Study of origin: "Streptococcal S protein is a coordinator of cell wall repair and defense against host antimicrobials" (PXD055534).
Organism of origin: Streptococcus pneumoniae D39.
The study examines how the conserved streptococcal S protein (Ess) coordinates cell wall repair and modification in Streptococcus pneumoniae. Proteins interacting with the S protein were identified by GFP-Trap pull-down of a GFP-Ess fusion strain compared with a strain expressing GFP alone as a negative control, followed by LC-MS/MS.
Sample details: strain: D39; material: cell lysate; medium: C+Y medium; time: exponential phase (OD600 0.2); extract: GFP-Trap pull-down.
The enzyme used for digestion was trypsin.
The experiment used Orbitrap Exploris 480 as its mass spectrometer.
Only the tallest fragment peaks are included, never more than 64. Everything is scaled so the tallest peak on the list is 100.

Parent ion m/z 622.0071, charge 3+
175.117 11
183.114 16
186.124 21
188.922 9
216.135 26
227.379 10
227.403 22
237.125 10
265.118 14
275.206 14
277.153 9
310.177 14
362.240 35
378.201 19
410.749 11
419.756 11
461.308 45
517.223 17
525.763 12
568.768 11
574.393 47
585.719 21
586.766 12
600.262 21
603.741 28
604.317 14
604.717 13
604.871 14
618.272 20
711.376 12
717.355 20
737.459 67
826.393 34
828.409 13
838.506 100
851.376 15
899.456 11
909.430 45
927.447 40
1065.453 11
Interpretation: [Gln->pyro-Glu]-QVVGKDTDTVTYLVSKK
How sure: 0.99
Mods: cyclisation to pyroglutamate on the N-terminus
Precursor error: +0.3 ppm
Share of listed intensity explained: 66%
Cleavages seen: 10 of 16
Organism: Streptococcus pneumoniae
Observed mass: 1862.999 Da
Residues whose order the peaks leave open: Q1-V3, G4-T7
Fragment annotation:
175.117 11 n/a
183.114 16 a2+
186.124 21 GK internal
188.922 9 n/a
216.135 26 SK internal
227.379 10 n/a
227.403 22 n/a
237.125 10 TY-CO internal
265.118 14 TY internal
275.206 14 y2+
277.153 9 YL internal
310.177 14 b3+
362.240 35 y3+
378.201 19 TYL internal
410.749 11 y7-H2O++
419.756 11 y7++
461.308 45 y4+
517.223 17 n/a
525.763 12 n/a
568.768 11 n/a
574.393 47 y5+
585.719 21 n/a
586.766 12 n/a
600.262 21 n/a
603.741 28 n/a
604.317 14 n/a
604.717 13 n/a
604.871 14 n/a
618.272 20 n/a
711.376 12 b7+
717.355 20 n/a
737.459 67 y6+
826.393 34 b8+
828.409 13 n/a
838.506 100 y7+
851.376 15 n/a
899.456 11 n/a
909.430 45 b9-H2O+
927.447 40 b9+
1065.453 11 n/a